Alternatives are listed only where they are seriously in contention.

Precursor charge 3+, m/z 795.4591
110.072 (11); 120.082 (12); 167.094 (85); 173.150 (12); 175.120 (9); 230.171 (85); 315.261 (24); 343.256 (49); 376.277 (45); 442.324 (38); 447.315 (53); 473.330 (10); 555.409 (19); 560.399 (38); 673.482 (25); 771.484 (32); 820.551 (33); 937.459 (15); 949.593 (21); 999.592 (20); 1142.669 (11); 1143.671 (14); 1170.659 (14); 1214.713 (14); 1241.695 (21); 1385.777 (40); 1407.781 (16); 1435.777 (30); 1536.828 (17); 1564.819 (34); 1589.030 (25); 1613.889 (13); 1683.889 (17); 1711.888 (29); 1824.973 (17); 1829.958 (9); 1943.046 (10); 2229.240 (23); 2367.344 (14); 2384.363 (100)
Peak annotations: 376.277 y1 | 447.315 y2 | 560.399 y3 | 673.482 y4 | 820.551 y5 | 949.593 y6 | 1143.671 y7 | 1214.713 y8 | 1385.777 y10 | 1613.889 y12 | 1829.958 y14 | 1943.046 y15 | 343.256 b1 | 442.324 b2 | 555.409 b3 | 771.484 b5 | 999.592 b7 | 1170.659 b9 | 1241.695 b10 | 1435.777 b11 | 1564.819 b12 | 1711.888 b13 | 1824.973 b14 | 315.261 a1 | 1142.669 a9 | 1407.781 a11 | 1536.828 a12 | 1683.889 a13 | 2384.363 p | 110.072 imm. H | 120.082 imm. F | 230.171 intact tag
Candidate sequences:
- [TMT6plex]-LVITDLDGNAH[Carbamidomethyl]EFLIAK[TMT6plex] - 0.90
Modified residues: a TMT 6/10/11-plex tag on the N-terminus, carbamidomethylation on H11 and a TMT 6/10/11-plex tag on K17
Monoisotopic mass: 2383.3517 Da
Precursor error: +1.6 ppm
Explained intensity: 82%
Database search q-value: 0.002
From protein: DNA-directed RNA polymerase subunit beta' (rpoC, Q0K607)
Location: 1182-1198
Precursor neutral mass: 2383.355 Da

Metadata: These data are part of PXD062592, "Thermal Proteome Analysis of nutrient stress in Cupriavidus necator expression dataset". Sample organism: Cupriavidus necator H16. Experimental condition: strain: H16; material: cells. The enzyme used for digestion was trypsin. Spectrometer: Q Exactive. These are deconvoluted peaks, so an ion of higher charge, the precursor included, can appear at its 1+ m/z.